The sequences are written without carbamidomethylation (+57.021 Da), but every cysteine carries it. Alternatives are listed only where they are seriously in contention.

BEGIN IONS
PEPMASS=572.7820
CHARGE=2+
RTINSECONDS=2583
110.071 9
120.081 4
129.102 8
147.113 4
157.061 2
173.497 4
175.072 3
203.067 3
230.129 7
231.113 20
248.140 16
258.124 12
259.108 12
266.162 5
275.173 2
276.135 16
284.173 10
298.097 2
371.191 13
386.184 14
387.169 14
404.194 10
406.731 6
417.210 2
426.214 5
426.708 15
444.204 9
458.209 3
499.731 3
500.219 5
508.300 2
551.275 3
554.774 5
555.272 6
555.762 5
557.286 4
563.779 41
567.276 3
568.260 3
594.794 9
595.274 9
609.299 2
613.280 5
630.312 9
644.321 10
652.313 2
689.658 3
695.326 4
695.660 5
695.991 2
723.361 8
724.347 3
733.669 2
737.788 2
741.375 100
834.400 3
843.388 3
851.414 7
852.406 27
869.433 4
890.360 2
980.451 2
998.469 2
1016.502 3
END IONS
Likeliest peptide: QFQPSLCHK, 99%
Modified residues: only the fixed ones; Elemental formula: C50H77N15O14S; Error: -0.1 ppm; Protein: NAD-dependent protein deacetylase sirtuin-1 (SIRT1, Q96EB6); Organism: Homo sapiens; Neutral mass: 1143.549 Da; Order taken from the database: none
Peaks accounted for: y1 = 147.113; y2 = 284.173; y3 = 444.204; y4 = 557.286; y5 = 644.321; y6 = 741.375; y6++ = 371.191; y7 = 869.433; y8 = 1016.502; b2 = 276.135; b3 = 404.194; b8++ = 499.731; y1-H2O = 129.102; y2-H2O = 266.162; y6-H2O = 723.361; y6-NH3 = 724.347; y7-NH3 = 852.406; y7-H2O++ = 426.214; y7-NH3++ = 426.708; b2-H2O = 258.124; b2-NH3 = 259.108; b3-H2O = 386.184; b3-NH3 = 387.169; b7-H2O = 843.388; b8-H2O = 980.451; a2 = 248.140; precursor-H2O++ = 563.779; internal-CH = 298.097; internal-PSLC = 458.209; imm. H = 110.071; imm. F = 120.081

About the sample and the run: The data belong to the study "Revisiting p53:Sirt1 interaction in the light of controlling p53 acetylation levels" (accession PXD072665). The sample is from Homo sapiens. The sample: material: recombinant acetylated p53 with Sirt1; genotype: p53 wild type (tetrameric), acetylated by p300; treatment: Sirt1 deacetylation with NAD+; time: 0 min after Sirt1 addition; extract: ArgC digest. These are HCD spectra.